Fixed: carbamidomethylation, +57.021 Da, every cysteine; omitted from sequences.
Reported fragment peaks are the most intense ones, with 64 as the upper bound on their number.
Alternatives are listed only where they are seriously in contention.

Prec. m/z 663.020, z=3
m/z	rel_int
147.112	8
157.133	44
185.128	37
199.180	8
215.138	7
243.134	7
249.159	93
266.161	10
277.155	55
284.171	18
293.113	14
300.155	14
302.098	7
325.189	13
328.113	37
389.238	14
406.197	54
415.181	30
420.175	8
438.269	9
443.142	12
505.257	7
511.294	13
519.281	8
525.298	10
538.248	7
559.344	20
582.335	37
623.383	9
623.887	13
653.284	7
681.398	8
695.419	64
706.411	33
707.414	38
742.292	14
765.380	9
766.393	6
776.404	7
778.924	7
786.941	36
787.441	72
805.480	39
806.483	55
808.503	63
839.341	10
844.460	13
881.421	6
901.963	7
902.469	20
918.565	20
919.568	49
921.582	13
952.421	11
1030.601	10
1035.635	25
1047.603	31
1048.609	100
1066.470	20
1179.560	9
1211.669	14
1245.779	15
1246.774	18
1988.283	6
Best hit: LADDPDDPLNIIIANIHK (99%)
Theoretical neutral mass: 1986.0422 Da | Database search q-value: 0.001 | Cleavage: one end was not made by the enzyme
Peak annotations:
- 147.112: y1
- 157.133: a2
- 185.128: b2
- 266.161: y2-H2O
- 284.171: y2
- 300.155: b3
- 302.098: int(ADD)
- 325.189: int(PLN)
- 328.113: int(DDP)
- 415.181: b4
- 438.269: int(PLNI)
- 443.142: int(DDPD)
- 511.294: y4
- 538.248: int(PDDPL)
- 582.335: y5
- 623.383: y11 2+
- 623.887: y11 2+ isotope
- 695.419: y6
- 742.292: b7
- 786.941: y14 2+
- 808.503: y7
- 839.341: b8
- 844.460: y15 2+
- 901.963: y16 2+
- 921.582: y8
- 952.421: b9
- 1035.635: y9
- 1066.470: b10
- 1179.560: b11
- 1245.779: y11
- 1246.774: y11 isotope

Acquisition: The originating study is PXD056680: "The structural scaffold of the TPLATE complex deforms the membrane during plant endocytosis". The specimen is from Arabidopsis thaliana. Proteins were proteolysed with trypsin.